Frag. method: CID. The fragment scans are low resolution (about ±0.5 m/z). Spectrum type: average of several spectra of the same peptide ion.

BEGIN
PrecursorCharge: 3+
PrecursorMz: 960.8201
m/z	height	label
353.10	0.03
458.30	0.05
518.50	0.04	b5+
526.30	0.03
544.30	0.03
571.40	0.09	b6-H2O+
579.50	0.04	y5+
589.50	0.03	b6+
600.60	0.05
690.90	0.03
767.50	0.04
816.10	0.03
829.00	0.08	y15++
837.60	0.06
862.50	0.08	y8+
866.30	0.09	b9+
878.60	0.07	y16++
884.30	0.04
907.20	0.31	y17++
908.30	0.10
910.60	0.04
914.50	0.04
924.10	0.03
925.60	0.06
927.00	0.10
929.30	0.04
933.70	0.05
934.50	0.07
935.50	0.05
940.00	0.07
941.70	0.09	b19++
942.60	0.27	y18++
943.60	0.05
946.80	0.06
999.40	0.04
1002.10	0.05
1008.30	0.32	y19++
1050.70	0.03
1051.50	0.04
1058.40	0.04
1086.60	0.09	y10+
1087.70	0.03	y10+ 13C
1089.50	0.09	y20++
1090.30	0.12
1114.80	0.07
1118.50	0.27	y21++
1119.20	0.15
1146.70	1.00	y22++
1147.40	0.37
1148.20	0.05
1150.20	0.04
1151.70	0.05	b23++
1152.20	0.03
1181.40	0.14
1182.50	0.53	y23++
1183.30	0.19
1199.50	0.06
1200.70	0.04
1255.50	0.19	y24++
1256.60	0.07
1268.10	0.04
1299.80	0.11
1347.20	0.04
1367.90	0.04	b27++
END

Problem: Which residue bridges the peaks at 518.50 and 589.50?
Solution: Measured gap 71.00 versus residue mass 71.04: a match to alanine (A).

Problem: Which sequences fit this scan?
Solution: IGISFAGGYMAGVLC[Carbamidomethyl]AIISHPADVM[Oxidation]VSK (confidence 0.99)